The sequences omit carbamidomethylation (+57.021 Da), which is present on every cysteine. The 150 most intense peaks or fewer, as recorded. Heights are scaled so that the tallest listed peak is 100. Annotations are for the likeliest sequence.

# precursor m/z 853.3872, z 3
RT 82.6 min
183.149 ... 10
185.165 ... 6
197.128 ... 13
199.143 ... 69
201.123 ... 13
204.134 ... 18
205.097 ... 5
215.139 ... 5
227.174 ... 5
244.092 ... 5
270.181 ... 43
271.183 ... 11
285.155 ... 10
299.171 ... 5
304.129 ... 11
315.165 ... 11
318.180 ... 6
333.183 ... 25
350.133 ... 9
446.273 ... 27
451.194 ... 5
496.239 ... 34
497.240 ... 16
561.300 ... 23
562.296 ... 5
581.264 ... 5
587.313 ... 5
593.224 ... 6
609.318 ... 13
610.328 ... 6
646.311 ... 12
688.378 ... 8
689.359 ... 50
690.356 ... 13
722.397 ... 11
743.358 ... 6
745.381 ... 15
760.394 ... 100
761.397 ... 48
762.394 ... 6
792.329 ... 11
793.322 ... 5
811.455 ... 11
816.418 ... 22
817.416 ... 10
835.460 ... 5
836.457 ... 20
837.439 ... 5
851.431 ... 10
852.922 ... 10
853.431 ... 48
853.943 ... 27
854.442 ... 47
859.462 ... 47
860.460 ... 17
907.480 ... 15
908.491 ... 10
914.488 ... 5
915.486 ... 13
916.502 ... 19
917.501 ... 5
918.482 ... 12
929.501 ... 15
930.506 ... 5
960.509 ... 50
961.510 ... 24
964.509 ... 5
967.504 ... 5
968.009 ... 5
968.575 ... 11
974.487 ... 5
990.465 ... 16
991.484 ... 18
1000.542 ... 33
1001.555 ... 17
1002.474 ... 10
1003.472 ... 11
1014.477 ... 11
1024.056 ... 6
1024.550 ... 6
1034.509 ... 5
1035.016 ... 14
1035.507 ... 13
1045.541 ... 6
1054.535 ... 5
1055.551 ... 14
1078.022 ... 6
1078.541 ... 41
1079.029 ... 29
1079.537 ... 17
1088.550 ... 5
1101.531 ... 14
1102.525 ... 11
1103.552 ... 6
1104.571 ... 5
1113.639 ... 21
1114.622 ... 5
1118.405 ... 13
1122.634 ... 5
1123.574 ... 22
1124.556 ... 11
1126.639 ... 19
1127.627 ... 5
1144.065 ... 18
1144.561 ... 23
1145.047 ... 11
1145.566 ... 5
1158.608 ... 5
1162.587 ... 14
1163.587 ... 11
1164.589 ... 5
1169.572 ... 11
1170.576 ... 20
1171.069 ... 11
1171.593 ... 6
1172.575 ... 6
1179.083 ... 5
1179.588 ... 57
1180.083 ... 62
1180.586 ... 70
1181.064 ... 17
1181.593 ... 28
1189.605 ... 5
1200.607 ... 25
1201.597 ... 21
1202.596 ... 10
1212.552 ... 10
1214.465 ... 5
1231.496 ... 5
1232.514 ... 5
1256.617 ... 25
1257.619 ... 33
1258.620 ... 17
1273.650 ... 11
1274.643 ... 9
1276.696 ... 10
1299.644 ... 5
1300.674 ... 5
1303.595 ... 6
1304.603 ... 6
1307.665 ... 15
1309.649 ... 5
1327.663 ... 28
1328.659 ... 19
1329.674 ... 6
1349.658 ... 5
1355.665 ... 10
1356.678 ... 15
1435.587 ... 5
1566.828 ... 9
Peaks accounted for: 285.155 = b3, 299.171 = internal-VAQ, 318.180 = internal-IFG, 333.183 = y3, 446.273 = y4, 561.300 = y5, 562.296 = y10^2, 689.359 = y6, 690.356 = y6+i, 743.358 = y7-NH3, 760.394 = y7, 761.397 = y7+i, 762.394 = y7+2i, 859.462 = y8, 860.460 = y8+i, 960.509 = y9, 961.510 = y9+i, 1118.405 = b10, 1123.574 = y10, 1162.587 = y11-H2O, 1163.587 = y11-H2O+i, 1164.589 = y11-H2O+2i, 1214.465 = b11-NH3, 1231.496 = b11, 1309.649 = y12-H2O, 1327.663 = y12, 1328.659 = y12+i, 1329.674 = y12+2i, 1435.587 = b13
Proposed sequence: GLNNDEAEDCIFGYTVAQDLSAR - secure
Mods: only the fixed ones
Explained intensity: 26%
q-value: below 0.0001
Stretches of unproven order: G1-N3, N4-C10, F12-G13, S21-R23

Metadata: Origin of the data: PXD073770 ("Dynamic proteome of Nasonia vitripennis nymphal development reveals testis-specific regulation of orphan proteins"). The material is from Nasonia vitripennis. Proteolysis: trypsin. Data were collected on Q Exactive HF.